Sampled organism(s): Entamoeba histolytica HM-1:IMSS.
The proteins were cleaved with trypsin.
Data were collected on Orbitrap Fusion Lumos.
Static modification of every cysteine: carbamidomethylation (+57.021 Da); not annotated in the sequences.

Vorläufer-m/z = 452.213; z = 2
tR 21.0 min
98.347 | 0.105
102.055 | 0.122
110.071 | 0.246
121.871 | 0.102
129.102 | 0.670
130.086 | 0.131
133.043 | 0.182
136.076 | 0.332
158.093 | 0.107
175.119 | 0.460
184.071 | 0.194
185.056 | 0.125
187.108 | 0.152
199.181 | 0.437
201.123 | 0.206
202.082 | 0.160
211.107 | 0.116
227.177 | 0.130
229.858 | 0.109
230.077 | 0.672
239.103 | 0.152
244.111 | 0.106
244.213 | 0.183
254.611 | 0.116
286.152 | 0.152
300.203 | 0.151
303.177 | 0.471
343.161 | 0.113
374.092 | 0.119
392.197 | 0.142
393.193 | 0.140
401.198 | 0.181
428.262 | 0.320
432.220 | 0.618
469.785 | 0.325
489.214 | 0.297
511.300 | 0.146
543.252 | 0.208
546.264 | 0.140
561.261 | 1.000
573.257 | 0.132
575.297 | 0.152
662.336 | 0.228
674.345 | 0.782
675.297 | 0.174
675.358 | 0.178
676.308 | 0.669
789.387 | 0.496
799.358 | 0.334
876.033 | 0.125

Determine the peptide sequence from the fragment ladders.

The 2+ precursor at m/z 452.213 corresponds to a neutral mass of 902.411 Da.

The y-ion series, read from the C-terminus, with a start of 19.018 (water plus a proton):
y1 175.119: +156.101 = R
y2 303.177: +128.058 = Q
y3 432.220: +129.043 = E
y4 561.261: +129.041 = E
y5 674.345: +113.084 = L/I
Between the last y ion and the whole peptide (MH+): 229.07 = a gap (could be D + N, in either order)

b series (read from the N-terminus; start 1.007, a proton):
b2 230.077: +229.070 = a gap (could be D + N, in either order)
b3 343.161: +113.084 = L/I

These steps get as far as [229.070 Da]LEEQR, leaving the gaps open. Mass does not tell L from I, so L stands for either.

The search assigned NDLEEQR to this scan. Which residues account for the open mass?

229.070 Da is ND, whose residues add up to 229.070.
Peptide mass: 902.409 Da (calculated).

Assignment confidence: secure
Ion assignments: 561.261 [y4], 674.345 [y5], 230.077 [b2], 432.220 [y3], 303.177 [y2], 175.119 [y1], 543.252 [y4-H2O], 202.082 [a2], 286.152 [y2-NH3], 102.055 [imm(E)], 343.161 [b3], 158.093 [y1-NH3]